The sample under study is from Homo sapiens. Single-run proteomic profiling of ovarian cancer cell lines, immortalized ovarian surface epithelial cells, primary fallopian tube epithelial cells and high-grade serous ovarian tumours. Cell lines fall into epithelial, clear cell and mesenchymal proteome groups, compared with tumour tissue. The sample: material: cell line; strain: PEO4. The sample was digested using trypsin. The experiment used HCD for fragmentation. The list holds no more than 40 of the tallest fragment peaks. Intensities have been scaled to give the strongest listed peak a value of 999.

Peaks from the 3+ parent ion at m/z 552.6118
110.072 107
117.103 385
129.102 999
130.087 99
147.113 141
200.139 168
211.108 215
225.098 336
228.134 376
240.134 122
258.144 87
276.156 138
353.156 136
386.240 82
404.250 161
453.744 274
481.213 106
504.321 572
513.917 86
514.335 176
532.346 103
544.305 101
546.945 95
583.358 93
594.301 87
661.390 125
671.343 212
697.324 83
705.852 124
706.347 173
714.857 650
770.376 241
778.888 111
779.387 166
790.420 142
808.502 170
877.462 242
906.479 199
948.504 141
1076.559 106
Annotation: 147.11 (y1), 276.16 (y2), 404.25 (y3), 532.35 (y4), 661.39 (y5), 877.46 (y7), 948.50 (y8), 1076.56 (y9), 671.34 (y11++), 714.86 (y12++), 778.89 (y13++), 228.13 (b2), 779.39 (b7), 129.10 (y1-H2O), 130.09 (y1-NH3), 258.14 (y2-H2O), 386.24 (y3-H2O), 514.34 (y4-H2O), 594.30 (y10-NH3++), 705.85 (y12-H2O++), 706.35 (y12-NH3++), 770.38 (y13-NH3++), 211.11 (b2-NH3), 200.14 (a2), 546.95 (precursor-NH3+++), 225.10 (internal SH), 353.16 (internal QSH), 481.21 (internal QSHQ), 110.07 (Imm-H)
Putative peptide: VQSHQQASEEKKEK
Confidence: 0.90
Theoretical neutral mass: 1654.8275 Da
Source protein: Mitotic checkpoint serine/threonine-protein kinase BUB1 beta (BUB1B, O60566)
Location: 382-395
Species: Homo sapiens
Measured neutral mass: 1654.814 Da